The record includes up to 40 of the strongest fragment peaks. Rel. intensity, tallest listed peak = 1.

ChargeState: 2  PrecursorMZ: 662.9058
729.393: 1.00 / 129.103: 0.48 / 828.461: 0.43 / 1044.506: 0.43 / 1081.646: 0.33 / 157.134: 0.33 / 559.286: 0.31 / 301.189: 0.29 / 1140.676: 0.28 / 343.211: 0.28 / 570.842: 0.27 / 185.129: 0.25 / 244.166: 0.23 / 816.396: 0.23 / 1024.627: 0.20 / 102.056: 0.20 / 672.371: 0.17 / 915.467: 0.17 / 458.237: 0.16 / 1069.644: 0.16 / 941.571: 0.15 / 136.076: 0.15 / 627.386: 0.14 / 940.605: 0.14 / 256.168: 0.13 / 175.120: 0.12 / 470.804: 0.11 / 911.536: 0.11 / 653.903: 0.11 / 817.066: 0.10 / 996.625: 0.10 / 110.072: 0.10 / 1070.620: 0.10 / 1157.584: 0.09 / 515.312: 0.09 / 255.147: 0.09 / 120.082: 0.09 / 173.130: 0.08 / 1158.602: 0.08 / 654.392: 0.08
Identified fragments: 244.166 [y2 +PK]; 301.189 [y3 +G]; 940.605 [y9]; 470.804 [y9++]; 1069.644 [y10 +E]; 1140.676 [y11 +A]; 570.842 [y11++]; 627.386 [y12++ +L]; 185.129 [b2 +AL]; 256.168 [b3 +A]; 911.536 [b9]; 1024.627 [b10 +L]; 1081.646 [b11 +G]; 129.103 [y1-H2O]; 157.134 [a2]; 996.625 [a10]; 653.903 [p-H2O++]; 654.392 [p-NH3++]; 102.056 [immonium E]
Peptide call: ALAEAVRVTLGPK, 0.99
PTMs: none | Monoisotopic mass: 1323.7874 Da | Error: +7.2 ppm | From protein: Chaperonin GroEL (groEL, A0A8S0XW11) | Location: 21-33 | Species: Acididesulfobacillus acetoxydans | Termini: one end was not made by the enzyme

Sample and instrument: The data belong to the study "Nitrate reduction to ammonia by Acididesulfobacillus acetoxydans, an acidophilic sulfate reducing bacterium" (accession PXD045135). The analysed material came from Acididesulfobacillus acetoxydans. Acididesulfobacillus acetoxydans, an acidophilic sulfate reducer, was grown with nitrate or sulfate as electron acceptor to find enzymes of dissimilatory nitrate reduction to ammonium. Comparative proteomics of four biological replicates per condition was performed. The sample: strain: DSM 29876; material: cells; medium: anoxic basal medium with glycerol and yeast extract; time: mid-exponential phase; treatment: sulfate as electron acceptor (20 mM sulfate). Proteins were proteolysed with trypsin. Setup: Orbitrap Exploris 480, HCD.